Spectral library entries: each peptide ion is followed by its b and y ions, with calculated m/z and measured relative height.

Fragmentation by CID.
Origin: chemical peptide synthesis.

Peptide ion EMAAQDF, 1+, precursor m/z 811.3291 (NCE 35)
261.090 34 b2
332.127 91 b3
403.165 136 b4
409.172 556 y3
480.209 318 y4
531.223 772 b5
551.246 511 y5
646.250 999 b6
682.286 57 y6

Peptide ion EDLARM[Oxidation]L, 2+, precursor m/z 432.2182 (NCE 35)
132.102 150 y1
245.077 240 b2
279.137 40 y2
310.183 50 y5++
358.161 240 b3
366.671 589 b6++
367.697 20 y6++
619.360 340 y5
732.334 999 b6
734.387 20 y6

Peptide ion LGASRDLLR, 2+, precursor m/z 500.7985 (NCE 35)
171.113 60 b2
175.119 440 y1
242.150 30 b3
243.145 10 b5++
288.203 50 y2
329.182 20 b4
336.711 30 y5++
357.201 20 b7++
380.227 40 y6++
401.287 999 y3
413.743 20 b8++
415.746 90 y7++
444.257 70 y8++
485.283 160 b5
516.314 150 y4
600.310 959 b6
672.415 20 y5
713.394 150 b7
826.478 539 b8

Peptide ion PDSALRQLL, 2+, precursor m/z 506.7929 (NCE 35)
213.087 180 b2
245.186 40 y2
300.119 90 b3
320.674 70 b6++
371.156 80 b4
373.245 20 y3
384.704 240 b7++
441.246 999 b8++
484.240 200 b5
529.346 230 y4
640.341 120 b6
642.430 210 y5
713.467 100 y6
768.400 190 b7
800.499 410 y7
881.484 90 b8
915.526 120 y8

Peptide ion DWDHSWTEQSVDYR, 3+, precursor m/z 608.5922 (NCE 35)
175.119 32 y1
227.108 16 y3++
276.642 32 y4++
302.114 32 b2
320.158 32 y5++
321.119 32 b5++
338.182 902 y2
384.188 161 y6++
414.159 16 b6++
417.140 16 b3
448.709 64 y7++
453.209 919 y3
464.683 161 b7++
499.233 48 y8++
529.204 387 b8++
552.278 709 y4
554.199 81 b4
592.273 64 y9++
593.233 274 b9++
635.789 48 y10++
636.749 322 b10++
639.310 999 y5
641.231 129 b5
686.284 322 b11++
704.318 16 y11++
743.797 790 b12++
761.831 48 y12++
767.368 419 y6
825.329 64 b13++
827.311 48 b6
854.871 16 y13++
896.411 64 y7
928.358 226 b7
1057.401 274 b8
1185.460 48 b9

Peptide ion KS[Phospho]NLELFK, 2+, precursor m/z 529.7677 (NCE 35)
262.117 30 b4++
294.181 589 y2
296.101 160 b2
325.200 30 y5++
326.639 30 b5++
382.221 40 y6++
383.181 80 b6++
407.265 999 y3
410.144 80 b3
456.715 100 b7++
465.720 80 y7++
523.228 60 b4
536.308 250 y4
649.392 240 y5
652.270 230 b5
763.435 649 y6
765.354 360 b6
912.423 480 b7
930.433 679 y7

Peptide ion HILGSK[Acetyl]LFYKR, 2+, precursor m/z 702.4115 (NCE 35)
251.150 180 b2
303.214 20 y2
364.234 30 b3
421.256 20 b4
466.277 60 y3
492.287 10 y7++
520.798 20 y8++
577.340 110 y9++
613.346 70 y4
615.356 10 b10++
633.882 160 y10++
678.393 40 b6
726.430 70 y5
791.477 40 b7
896.535 60 y6
938.546 60 b8
983.567 50 y7
1040.589 320 y8
1101.609 40 b9
1153.673 999 y9
1229.704 80 b10
1266.757 60 y10

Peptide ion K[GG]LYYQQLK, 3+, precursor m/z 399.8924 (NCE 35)
130.602 20 y2++
147.113 80 y1
178.618 30 b2++
258.661 50 y4++
260.197 320 y2
340.192 589 y5++
341.682 140 b4++
356.229 999 b2
388.255 380 y3
405.711 60 b5++
421.724 819 y6++
469.740 180 b6++
478.266 30 y7++
516.314 529 y4
519.293 490 b3
526.282 140 b7++
679.377 689 y5
682.356 90 b4
810.414 10 b5
842.441 60 y6
938.473 10 b6

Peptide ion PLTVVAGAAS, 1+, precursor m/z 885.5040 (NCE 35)
312.192 10 b3
411.260 40 b4
475.251 40 y6
510.329 130 b5
574.320 20 y7
581.366 180 b6
638.387 100 b7
675.367 10 y8
709.424 559 b8
780.461 999 b9

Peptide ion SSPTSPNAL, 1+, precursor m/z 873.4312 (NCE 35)
414.235 529 y4
460.204 10 b5
501.267 90 y5
671.299 40 b7
699.367 999 y7
742.337 160 b8